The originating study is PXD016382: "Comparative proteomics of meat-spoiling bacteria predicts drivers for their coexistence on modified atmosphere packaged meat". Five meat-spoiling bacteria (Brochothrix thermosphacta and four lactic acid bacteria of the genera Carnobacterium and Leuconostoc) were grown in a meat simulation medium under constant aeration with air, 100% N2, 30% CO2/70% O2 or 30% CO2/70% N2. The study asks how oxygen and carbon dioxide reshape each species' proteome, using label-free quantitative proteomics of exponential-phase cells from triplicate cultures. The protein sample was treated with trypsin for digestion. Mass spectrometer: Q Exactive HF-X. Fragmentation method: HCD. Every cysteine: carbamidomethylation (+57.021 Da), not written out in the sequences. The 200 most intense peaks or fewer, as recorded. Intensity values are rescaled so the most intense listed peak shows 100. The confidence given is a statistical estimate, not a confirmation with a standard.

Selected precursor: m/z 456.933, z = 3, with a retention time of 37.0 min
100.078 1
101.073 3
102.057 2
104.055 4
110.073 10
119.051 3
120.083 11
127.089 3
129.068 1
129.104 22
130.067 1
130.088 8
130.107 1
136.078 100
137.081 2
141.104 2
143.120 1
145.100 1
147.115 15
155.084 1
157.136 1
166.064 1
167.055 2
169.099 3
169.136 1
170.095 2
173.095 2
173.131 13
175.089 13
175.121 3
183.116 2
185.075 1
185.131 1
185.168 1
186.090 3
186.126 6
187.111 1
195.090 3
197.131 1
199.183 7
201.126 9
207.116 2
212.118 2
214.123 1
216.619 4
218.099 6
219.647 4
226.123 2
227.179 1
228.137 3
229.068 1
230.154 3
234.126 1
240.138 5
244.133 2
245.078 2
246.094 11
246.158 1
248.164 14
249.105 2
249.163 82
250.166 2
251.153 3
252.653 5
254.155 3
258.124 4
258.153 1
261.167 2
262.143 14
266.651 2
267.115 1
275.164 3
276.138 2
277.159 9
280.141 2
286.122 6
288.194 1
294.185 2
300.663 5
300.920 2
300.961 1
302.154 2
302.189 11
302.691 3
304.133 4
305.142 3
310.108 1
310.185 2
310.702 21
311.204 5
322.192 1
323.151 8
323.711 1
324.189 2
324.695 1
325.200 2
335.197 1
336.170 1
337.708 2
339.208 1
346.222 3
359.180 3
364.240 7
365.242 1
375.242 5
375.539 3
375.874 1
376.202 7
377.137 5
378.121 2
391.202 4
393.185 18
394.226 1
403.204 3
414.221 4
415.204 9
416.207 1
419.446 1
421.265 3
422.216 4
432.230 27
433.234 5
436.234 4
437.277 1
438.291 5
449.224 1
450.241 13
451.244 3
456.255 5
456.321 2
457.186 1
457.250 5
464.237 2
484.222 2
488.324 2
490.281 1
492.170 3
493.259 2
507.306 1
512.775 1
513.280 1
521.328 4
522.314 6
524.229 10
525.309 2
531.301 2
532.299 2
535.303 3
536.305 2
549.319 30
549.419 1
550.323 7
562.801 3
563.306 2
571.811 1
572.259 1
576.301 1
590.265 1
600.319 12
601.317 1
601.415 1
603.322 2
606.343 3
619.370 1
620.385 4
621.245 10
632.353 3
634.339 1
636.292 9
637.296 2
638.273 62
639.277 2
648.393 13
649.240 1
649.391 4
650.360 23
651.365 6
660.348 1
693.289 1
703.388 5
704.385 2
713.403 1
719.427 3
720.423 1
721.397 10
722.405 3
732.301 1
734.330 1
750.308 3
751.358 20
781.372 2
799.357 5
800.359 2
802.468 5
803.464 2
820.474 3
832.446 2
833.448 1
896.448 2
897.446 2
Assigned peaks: 101.073 Imm-Q | 110.073 Imm-H | 129.104 y1-H2O+ | 130.088 y1-NH3+ | 130.107 y1-H2O+ M+1 | 147.115 y1+ | 199.183 a2+ | 216.619 y3-H2O++ | 227.179 b2+ | 230.154 y2-H2O+ | 248.164 y2+ | 266.651 b5-NH3++ | 275.164 b5++ | 323.151 internal-HGQ | 364.240 b3+ | 365.242 b3+ M+1 | 403.204 internal-TVW[+15.9949] | 421.265 b4+ | 432.230 y3-H2O+ | 433.234 y3-H2O+ M+1 | 436.234 internal-IHGQ | 450.241 y3+ | 451.244 y3+ M+1 | 521.328 a5+ | 531.301 y4-H2O+ | 549.319 b5+ | 550.323 b5+ M+1 | 562.801 y10-H2O++ | 563.306 y10-H2O++ M+1 | 571.811 y10++ | 603.322 b11-NH3++ | 632.353 y5-H2O+ | 648.393 b6+ | 649.391 b6+ M+1 | 650.360 y5+ | 651.365 y5+ M+1 | 703.388 y6-H2O+ | 704.385 y6-H2O+ M+1 | 719.427 b7+ | 721.397 y6+ | 722.405 y6+ M+1 | 802.468 b8-H2O+ | 820.474 b8+
Likeliest peptide: LIHGQVATVW[+15.9949]TK
Estimated confidence: 90%
Alternative assignments: none
Mods: oxidation on W10
Formula: C63H101N17O17
Cleavages seen: 10 of 11
Source protein: Fructose-specific PTS enzymes: IIB component (levE, A0A2X0QLZ7)
Residues: 12-23
Taxon: Brochothrix thermosphacta
Neutral mass: 1367.777 Da
Order not shown by the fragments: none